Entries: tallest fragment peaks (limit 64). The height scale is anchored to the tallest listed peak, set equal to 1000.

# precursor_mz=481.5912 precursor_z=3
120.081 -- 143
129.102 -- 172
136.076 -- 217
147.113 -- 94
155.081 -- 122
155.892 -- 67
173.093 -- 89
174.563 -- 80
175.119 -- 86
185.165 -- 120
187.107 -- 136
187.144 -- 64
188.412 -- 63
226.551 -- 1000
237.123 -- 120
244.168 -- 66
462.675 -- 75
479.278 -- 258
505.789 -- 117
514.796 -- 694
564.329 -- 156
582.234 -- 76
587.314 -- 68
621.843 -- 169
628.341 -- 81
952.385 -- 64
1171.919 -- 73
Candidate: EADVATLRPEVSR
Estimated probability: 99%
Runners-up: none close
PTMs: none; Molecular formula: C60H103N19O22; Mass error: -0.5 ppm; Explained intensity: 39%; Cleavages seen: 6 of 12; Protein match: BAR-domain-containing protein (FOMPIDRAFT_101569, S8FBZ1); Protein positions: 261-273
Peak assignments:
a2+: 173.093
y1+: 175.119
y4-NH3++: 237.123
y8++: 479.278
y9-H2O++: 505.789
y9++: 514.796
y10++: 564.329
y5+: 587.314
y11++: 621.843

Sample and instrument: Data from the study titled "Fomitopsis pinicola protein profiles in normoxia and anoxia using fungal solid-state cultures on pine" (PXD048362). The specimen is from Fomitopsis pinicola. Protease used: trypsin. Spectra were acquired on Orbitrap Exploris 480.